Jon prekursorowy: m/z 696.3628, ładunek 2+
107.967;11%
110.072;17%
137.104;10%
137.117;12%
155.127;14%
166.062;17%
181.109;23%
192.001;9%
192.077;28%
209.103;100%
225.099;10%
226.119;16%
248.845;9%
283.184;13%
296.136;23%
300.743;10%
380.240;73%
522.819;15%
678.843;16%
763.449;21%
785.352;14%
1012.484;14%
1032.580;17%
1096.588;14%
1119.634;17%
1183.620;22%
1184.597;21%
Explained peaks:
155.127 → y1+ +K[Label:13C(6)15N(2)]
283.184 → y2+ +Q
380.240 → y3+ +P
763.449 → y7+
1096.588 → y10+ +SM[Oxidation]V
1183.620 → y11+ +S
209.103 → b2+ +AH
296.136 → b3+ +S
785.352 → b8+
1012.484 → b10+ +NL
137.117 → y1-H2O+
181.109 → a2+
225.099 → internal HS
226.119 → internal PQ
110.072 → imm. H
Proposed sequence: AHSSM[Oxidation]VGVNLPQK[Label:13C(6)15N(2)], very high
Molecular formula: C52[13C]6H98N16[15N]2O19S
Monoisotopic mass: 1390.7118 Da
Explained intensity: 68%
Cleavages seen: 7 of 12
Organism: Homo sapiens
Order not shown by the fragments: A1-H2, S4-V6, G7-V8, N9-L10

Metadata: Origin (species): Homo sapiens. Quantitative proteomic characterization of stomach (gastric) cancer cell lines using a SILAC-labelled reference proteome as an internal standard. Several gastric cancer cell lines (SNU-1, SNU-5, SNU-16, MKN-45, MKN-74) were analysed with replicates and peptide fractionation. Sample details: strain: MKN-45; material: cells; health: stomach cancer; fraction: fraction 7. The digest was prepared with trypsin. Instrument and fragmentation method: Q Exactive, HCD.